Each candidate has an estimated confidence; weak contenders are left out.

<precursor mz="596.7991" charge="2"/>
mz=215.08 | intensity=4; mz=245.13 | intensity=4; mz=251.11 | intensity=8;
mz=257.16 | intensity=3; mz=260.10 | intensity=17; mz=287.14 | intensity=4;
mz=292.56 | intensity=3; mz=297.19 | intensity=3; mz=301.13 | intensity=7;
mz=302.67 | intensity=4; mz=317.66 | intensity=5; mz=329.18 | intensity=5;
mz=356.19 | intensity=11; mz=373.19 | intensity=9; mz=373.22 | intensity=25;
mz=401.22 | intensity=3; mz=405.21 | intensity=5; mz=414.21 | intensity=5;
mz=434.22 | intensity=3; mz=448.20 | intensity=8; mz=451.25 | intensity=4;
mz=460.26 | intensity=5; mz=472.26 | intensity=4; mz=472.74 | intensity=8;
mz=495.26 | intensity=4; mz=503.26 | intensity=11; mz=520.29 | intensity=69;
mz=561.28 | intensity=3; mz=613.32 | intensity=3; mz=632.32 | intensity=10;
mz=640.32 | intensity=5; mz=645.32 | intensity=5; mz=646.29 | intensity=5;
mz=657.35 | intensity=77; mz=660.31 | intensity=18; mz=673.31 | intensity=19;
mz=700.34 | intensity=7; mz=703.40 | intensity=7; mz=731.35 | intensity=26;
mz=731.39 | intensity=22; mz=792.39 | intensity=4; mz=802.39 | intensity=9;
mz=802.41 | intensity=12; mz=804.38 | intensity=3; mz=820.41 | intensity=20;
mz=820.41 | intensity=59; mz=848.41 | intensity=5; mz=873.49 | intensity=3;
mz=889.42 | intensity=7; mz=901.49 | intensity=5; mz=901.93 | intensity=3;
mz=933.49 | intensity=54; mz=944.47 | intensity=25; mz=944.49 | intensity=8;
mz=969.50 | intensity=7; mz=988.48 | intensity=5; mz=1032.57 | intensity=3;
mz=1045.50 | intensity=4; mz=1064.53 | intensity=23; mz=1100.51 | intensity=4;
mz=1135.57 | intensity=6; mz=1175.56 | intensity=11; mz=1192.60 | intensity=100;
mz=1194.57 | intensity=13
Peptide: GAMLYHFPTR - 99%
PTMs: none
Chemical formula: C55H81N15O13S
Bond coverage: 7 of 9
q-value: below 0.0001
Protein's organism: Caulobacter vibrioides
Observed mass: 1191.584 Da
Peak assignments:
- 245.13: internal FP
- 260.10: b3
- 329.18: y5++
- 356.19: y3-NH3
- 373.19: b4
- 373.22: y3
- 448.20: internal YHF
- 503.26: y4-NH3
- 520.29: y4
- 561.28: internal LYHF
- 640.32: y5-NH3
- 645.32: a6
- 657.35: y5
- 673.31: b6
- 802.39: y6-H2O
- 820.41: y6
- 933.49: y7
- 1064.53: y8
- 1135.57: y9
- 1192.60: prec
Another precursor seems to contribute: ARQEFVAVSAAGMAPER, 3+, precursor 597.31. Ions: b5 632.32, y6 660.31, y7 731.35, b6 731.39, y9 889.42, b8 901.49

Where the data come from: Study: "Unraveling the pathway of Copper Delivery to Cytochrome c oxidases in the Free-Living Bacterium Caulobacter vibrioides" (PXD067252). Taxon: Caulobacter vibrioides NA1000. Enzymatic digestion was performed using trypsin. The instrument used was timsTOF Pro.